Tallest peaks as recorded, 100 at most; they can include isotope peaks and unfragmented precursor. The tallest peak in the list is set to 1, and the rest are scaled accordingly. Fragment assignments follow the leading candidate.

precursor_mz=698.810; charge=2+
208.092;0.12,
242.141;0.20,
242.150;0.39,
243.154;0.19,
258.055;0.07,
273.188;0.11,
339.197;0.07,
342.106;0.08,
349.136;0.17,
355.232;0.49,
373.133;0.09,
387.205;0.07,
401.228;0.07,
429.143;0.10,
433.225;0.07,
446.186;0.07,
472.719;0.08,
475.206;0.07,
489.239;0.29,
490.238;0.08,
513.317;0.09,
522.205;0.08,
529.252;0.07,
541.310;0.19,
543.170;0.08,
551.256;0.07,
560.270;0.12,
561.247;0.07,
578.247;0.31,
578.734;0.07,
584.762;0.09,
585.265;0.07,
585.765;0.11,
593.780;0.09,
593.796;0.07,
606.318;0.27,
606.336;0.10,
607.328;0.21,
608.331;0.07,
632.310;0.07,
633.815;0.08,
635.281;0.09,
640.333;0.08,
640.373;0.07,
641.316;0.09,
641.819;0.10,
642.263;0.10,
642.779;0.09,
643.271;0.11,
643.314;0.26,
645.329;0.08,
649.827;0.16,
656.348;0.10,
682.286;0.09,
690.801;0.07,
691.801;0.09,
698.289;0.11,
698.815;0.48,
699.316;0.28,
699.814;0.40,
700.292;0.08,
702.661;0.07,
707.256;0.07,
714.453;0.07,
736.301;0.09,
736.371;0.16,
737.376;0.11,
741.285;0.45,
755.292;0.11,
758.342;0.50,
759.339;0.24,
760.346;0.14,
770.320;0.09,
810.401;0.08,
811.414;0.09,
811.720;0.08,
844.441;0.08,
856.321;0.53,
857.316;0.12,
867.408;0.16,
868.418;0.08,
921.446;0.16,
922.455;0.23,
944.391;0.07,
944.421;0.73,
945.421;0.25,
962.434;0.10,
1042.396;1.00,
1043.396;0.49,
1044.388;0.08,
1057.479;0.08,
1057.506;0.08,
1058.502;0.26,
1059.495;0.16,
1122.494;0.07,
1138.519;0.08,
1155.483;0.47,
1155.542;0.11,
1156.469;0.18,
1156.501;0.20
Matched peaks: 242.150 b2, 355.232 b3, 472.719 y8-H3PO4++, 489.239 y4, 490.238 y4 iso1, 513.317 a4, 529.252 y9-H3PO4++, 541.310 b4, 560.270 y5, 578.247 y9++, 642.263 y10++, 643.314 y6-H3PO4, 649.827 precursor-H3PO4++, 656.348 b5, 698.815 precursor++, 699.316 precursor++ iso1, 699.814 precursor++ iso2, 741.285 y6, 758.342 y7-H3PO4, 759.339 y7-H3PO4 iso1, 760.346 y7-H3PO4 iso2, 810.401 b7-H3PO4, 856.321 y7, 944.421 y8-H3PO4, 945.421 y8-H3PO4 iso1, 1042.396 y8, 1043.396 y8 iso1, 1057.506 y9-H3PO4, 1155.483 y9
Sequence: LQIWDT(+79.97)AGQER
Reliability: tentative
Next best: LQLWDT(+79.97)AGQER, speculative; IQLWDT(+79.97)AGQER, speculative; IQIWDT(+79.97)AGQER, speculative
Leucine and isoleucine cannot be told apart here.
Neutral mass: 1395.605 Da

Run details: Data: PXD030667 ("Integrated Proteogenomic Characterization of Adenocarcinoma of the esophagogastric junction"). The sample was sourced from Homo sapiens. Digestion: trypsin. Measured on autoflex.